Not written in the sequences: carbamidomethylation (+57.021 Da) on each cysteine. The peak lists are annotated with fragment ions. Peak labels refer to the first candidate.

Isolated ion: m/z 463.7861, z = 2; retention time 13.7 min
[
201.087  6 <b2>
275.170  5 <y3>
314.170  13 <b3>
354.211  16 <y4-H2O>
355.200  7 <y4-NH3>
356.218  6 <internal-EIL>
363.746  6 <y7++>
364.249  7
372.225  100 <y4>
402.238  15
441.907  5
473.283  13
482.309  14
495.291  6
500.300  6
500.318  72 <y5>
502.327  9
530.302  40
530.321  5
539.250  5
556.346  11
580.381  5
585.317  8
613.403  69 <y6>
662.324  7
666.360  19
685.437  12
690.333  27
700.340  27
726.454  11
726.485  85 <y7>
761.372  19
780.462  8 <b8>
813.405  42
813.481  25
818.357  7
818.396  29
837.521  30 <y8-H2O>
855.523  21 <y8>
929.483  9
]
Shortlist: {"AEILKPGAK": "very high"}
Mods: none
Formula: C42H75N11O12
Monoisotopic mass: 925.5597 Da
Explained intensity: 54%
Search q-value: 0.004
Taxon: Caulobacter vibrioides
Order taken from the database: G7-A8

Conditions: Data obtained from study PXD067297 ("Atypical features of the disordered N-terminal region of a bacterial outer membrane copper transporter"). The sample derives from Caulobacter vibrioides NA1000. Sample conditions: strain: NA1000; medium: PYE. For digestion, trypsin was used. Instrument for these spectra: timsTOF Pro.